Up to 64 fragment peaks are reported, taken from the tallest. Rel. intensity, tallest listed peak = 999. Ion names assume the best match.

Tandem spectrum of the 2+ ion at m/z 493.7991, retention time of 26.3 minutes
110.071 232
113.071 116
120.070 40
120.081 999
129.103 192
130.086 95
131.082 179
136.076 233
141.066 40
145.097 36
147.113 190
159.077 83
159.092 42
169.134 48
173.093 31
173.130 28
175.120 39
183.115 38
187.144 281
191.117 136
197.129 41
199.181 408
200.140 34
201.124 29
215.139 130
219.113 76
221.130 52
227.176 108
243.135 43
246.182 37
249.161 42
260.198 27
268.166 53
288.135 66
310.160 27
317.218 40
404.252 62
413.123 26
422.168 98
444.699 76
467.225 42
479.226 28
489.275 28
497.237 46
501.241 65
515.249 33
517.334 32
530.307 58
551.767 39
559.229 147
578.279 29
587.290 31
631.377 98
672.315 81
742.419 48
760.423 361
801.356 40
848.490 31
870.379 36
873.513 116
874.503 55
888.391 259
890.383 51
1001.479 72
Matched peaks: 147.11 (y1); 246.18 (y2); 317.22 (y3); 404.25 (y4); 517.33 (y5); 631.38 (y6); 760.42 (y7); 873.51 (y8); 227.18 (b2); 129.10 (y1-H2O); 130.09 (y1-NH3); 742.42 (y7-H2O); 199.18 (a2)
Putative peptide: LLENLSAVK (99%)
Mods: none
Error: +2.9 ppm
Explained intensity: 28%
Bonds covered: 8 of 8
Precursor neutral mass: 985.584 Da
Order not shown by the fragments: none
Likely also present: GTFATLSELHC(cam)DK/3 at m/z 493.57, with 159.08 (b2); 422.17 (y3); 559.23 (y4); 672.32 (y5); 801.36 (y6); 888.39 (y7); 1001.48 (y8)

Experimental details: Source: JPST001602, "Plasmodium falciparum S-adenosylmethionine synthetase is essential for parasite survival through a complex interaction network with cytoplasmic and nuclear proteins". Experimental condition: organism: Plasmodium falciparum; strain: NF54; extract: streptavidin pull-down of biotinylated proteins; method: nanoLC-MS/MS Orbitrap Exploris 480 DDA positive mode. Digestion enzyme: trypsin. The technique used to fragment the peptides was HCD.